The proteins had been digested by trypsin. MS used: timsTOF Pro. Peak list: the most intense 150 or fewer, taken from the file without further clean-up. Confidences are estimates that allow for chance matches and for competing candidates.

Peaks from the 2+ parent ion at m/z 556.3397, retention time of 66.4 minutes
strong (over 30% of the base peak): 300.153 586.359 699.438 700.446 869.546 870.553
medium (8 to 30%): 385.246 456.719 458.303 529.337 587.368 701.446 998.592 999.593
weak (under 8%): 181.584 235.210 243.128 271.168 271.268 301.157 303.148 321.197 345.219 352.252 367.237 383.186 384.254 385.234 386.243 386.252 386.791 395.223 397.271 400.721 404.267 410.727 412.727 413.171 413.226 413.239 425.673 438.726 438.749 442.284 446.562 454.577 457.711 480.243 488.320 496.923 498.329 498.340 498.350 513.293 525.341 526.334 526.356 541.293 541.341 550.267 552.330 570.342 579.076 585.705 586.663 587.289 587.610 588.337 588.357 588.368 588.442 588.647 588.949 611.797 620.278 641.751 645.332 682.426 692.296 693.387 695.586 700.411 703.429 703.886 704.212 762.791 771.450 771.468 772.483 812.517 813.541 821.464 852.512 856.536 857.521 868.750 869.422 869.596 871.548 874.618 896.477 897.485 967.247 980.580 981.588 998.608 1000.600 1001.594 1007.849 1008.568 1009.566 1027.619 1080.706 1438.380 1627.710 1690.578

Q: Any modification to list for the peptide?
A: No, none to report.

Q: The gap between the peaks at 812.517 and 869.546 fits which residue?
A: The spacing of 57.029 matches glycine (G), whose residue mass is 57.021.

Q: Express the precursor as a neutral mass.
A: From (m/z − 1.00728) × 2 we get 1110.665 Da.

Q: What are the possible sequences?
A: LEGILGALGLR (confidence 0.99)

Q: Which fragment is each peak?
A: 243.128 = b2, 271.168 = y2-17, 300.153 = b3, 301.157 = b3 M+1, 345.219 = y3, 395.223 = b4-18, 413.239 = b4, 458.303 = y4, 529.337 = y5, 586.359 = y6, 587.368 = y6 M+1, 682.426 = y7-17, 699.438 = y7, 700.446 = y7 M+1, 701.446 = y7 M+2, 812.517 = y8, 852.512 = y9-17, 869.546 = y9, 870.553 = y9 M+1, 980.580 = y10-18, 981.588 = y10-18 M+1, 998.592 = y10, 999.593 = y10 M+1, 1000.600 = y10 M+2

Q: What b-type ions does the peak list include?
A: b2, b3 and b4.